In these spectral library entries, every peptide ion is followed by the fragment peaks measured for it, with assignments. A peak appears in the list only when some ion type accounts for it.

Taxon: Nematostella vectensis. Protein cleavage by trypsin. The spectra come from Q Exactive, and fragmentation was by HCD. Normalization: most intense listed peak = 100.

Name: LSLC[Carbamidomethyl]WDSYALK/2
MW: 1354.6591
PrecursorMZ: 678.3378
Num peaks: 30
129.1025 44 y1-H2O
130.0862 18 y1-NH3
133.0433 37 imm C(cam)
136.0757 24 imm Y
147.1129 35 y1
159.0918 18 imm W
173.1288 68 a2
183.1134 11 b2-H2O
201.1236 59 b2
246.1272 12 internal LC[Carbamidomethyl]-CO
260.1973 20 y2
274.1223 27 internal LC[Carbamidomethyl]
296.1972 29 b3-H2O
314.2074 4 b3
319.1208 11 internal C[Carbamidomethyl]W-CO
322.1397 8 internal SYA
331.2339 23 y3
347.1142 6 internal C[Carbamidomethyl]W
361.1534 10 internal SLC[Carbamidomethyl]
437.1651 3 internal DSYA
462.1448 8 internal C[Carbamidomethyl]WD
494.2973 8 y4
521.7369 38 y8^2
578.2776 8 y9^2
581.3293 28 y5
696.3547 51 y6
882.4356 100 y7
1042.4652 78 y8
1155.5522 30 y9
1242.5826 24 y10
Chance of being right: 99%

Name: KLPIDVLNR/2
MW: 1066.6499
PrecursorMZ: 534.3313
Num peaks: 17
84.0813 57 imm K-NH3
86.0970 35 imm L/I
101.1079 8 a1
175.1195 9 y1
183.1495 38 internal LP-CO
211.1443 17 internal LP
224.1757 12 b2-H2O
242.1857 21 b2
289.1605 4 y2
326.1694 4 internal PID
402.2464 5 y3
413.7421 77 y7^2
501.3155 21 y4
616.3419 48 y5
729.4257 14 y6
826.4771 100 y7
939.5703 4 y8
Chance of being right: 99%

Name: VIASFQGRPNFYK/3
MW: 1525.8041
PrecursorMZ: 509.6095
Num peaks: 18
120.0811 100 imm F
129.1024 23 y1-H2O
130.0865 16 y1-NH3
136.0758 18 imm Y
147.1128 21 y1
185.1649 70 a2
213.1594 19 b2
276.1366 3 internal FQ
310.1756 8 y2
505.2663 5 y8^2
578.7972 12 y9^2
622.3160 19 y10^2
648.8268 6 y11-H2O^2
657.8329 72 y11^2
668.3401 5 y5
714.3712 10 y12^2
881.4601 11 y7
1009.5287 7 y8
Chance of being right: 99%

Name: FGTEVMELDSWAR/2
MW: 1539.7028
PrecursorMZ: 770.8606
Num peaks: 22
120.0809 59 imm F
159.0766 12 internal GT
159.0916 16 imm W
175.1190 17 y1
205.0970 17 b2
213.0871 11 internal TE-H2O
231.0970 20 internal TE
246.1559 11 y2
261.0893 5 internal ME
288.1331 16 b3-H2O
306.1439 17 b3
407.1929 5 a4
417.1773 29 b4-H2O
435.1870 18 b4
516.2452 21 b5-H2O
519.2676 43 y4
634.2937 23 y5
747.3749 35 y6
876.4224 56 y7
1007.4598 100 y8
1106.5259 40 y9
1235.5701 14 y10
Chance of being right: 99%